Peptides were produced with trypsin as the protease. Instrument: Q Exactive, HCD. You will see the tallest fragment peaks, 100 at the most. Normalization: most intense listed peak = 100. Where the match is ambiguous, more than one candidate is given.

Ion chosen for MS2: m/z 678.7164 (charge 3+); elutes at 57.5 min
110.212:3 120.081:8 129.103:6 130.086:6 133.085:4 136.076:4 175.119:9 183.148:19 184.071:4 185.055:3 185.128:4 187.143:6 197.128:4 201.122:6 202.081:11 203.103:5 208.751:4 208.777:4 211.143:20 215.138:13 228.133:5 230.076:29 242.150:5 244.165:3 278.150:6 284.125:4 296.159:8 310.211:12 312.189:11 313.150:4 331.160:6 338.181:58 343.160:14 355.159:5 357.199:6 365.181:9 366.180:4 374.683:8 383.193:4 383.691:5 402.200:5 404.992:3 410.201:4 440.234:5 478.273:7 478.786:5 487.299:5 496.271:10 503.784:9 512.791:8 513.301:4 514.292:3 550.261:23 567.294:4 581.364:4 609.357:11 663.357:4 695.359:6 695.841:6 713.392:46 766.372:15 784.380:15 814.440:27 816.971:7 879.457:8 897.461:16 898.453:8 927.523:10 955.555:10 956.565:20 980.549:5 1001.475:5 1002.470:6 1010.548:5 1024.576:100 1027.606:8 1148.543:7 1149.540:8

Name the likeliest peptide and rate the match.
TTQAPPTSLLPLTPEQLAR
Estimated confidence: secure

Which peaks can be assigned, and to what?
y9 at 1024.576, y6 at 713.392, y7 at 814.440, b9 at 897.461, b8-H2O at 766.372, b8 at 784.380, PLT internal at 312.189, PPTSLL internal at 609.357, y8 at 927.523, y9-H2O++ at 503.784, y1 at 175.119, PPT internal at 296.159, y9++ at 512.791, b9-H2O at 879.457, y15++ at 816.971, b3 at 331.160, PPT-H2O internal at 278.150, y6++ at 357.199, b2 at 203.103, b4 at 402.200, y4 at 487.299, PEQ internal at 355.159, b10 at 1010.548, b3-H2O at 313.150, PPTS internal at 383.193